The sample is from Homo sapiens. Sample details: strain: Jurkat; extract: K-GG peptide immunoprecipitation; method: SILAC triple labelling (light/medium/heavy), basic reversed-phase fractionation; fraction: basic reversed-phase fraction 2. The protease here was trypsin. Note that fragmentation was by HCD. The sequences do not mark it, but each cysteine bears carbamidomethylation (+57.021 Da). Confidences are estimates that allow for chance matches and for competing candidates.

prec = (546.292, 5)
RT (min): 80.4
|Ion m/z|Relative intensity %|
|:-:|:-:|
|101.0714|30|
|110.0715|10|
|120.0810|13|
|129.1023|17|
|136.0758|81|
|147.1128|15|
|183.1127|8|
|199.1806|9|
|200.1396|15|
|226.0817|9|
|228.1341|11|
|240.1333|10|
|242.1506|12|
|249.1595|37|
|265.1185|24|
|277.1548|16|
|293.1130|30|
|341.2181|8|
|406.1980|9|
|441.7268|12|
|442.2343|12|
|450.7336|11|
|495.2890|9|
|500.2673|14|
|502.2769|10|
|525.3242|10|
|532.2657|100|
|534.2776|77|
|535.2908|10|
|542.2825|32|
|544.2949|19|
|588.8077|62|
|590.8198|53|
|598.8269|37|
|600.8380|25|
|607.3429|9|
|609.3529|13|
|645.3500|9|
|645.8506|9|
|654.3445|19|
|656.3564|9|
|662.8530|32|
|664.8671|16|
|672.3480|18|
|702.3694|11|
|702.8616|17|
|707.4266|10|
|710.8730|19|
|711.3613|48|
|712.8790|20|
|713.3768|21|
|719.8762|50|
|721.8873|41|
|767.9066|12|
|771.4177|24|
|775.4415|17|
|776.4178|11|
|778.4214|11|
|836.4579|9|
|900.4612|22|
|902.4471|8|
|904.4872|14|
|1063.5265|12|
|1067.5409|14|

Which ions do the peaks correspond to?
y1+ +K: 147.1128
y5+: 672.3480
y6+ +V: 771.4177
y7+ +E: 900.4612
y7++: 450.7336
y8+ +Y: 1063.5265
y8++: 532.2657
y9++ +L: 588.8077
y10++ +L: 645.3500
y11++ +N: 702.3694
b10++: 598.8269
b11++ +Q: 662.8530
b11+++: 442.2343
b12++ +N: 719.8762
b13++ +L: 776.4178
y1-H2O+: 129.1023
y7-CH4SO+: 836.4579
y7-H2O++: 441.7268
y8-CH4SO++: 500.2673
b2-NH3+: 240.1333
b2-H2O++: 120.0810
b11-NH3++: 654.3445
b12-H2O++: 710.8730
b12-NH3++: 711.3613
b13-NH3++: 767.9066
a1+: 101.0714
int(NL-CO): 200.1396
int(NL): 228.1341
int(LQ): 242.1506
int(LY-CO): 249.1595
int(YE-CO): 265.1185
int(LY): 277.1548
int(YE): 293.1130
int(NLL): 341.2181
int(LYE): 406.1980
imm H: 110.0715
imm Y: 136.0758
y10++ 13C: 645.8506

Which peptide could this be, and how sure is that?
{"QKVDAYHLQLQNLLYEVM(+15.99)HLQK": 0.99}

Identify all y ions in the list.
y1, y5, y6, y7, y8, y9, y10 and y11.

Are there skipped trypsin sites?
missed=1; after K2.

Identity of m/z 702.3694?
The signal at m/z 702.3694 is annotated y11++: the last 11 residues (NLLYEVMHLQK), charge 2+.